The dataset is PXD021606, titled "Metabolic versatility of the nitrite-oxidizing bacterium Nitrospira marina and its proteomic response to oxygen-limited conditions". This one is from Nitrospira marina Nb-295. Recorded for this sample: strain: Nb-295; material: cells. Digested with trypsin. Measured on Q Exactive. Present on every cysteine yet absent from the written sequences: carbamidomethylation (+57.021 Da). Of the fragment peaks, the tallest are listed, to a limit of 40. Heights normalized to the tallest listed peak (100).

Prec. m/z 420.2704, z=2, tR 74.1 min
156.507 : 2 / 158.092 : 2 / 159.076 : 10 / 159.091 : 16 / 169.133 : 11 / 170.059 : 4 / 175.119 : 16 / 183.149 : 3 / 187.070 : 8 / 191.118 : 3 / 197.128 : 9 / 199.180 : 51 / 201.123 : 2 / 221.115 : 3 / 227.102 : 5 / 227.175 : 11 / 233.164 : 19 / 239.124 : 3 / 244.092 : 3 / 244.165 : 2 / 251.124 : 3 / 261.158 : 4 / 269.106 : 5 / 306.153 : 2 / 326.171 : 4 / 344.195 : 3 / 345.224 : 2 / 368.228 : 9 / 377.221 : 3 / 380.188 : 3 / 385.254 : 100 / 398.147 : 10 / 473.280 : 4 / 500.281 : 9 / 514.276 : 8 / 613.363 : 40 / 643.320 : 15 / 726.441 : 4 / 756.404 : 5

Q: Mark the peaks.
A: 175.119: y1 +R | 385.254: y3 +PI | 500.281: y4 +D | 613.363: y5 +L | 726.441: y6 +I | 227.175: b2 +LI | 158.092: y1-NH3 | 368.228: y3-NH3 | 199.180: a2 | 326.171: int LDP

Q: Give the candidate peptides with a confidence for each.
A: LILDPIR, probability 0.95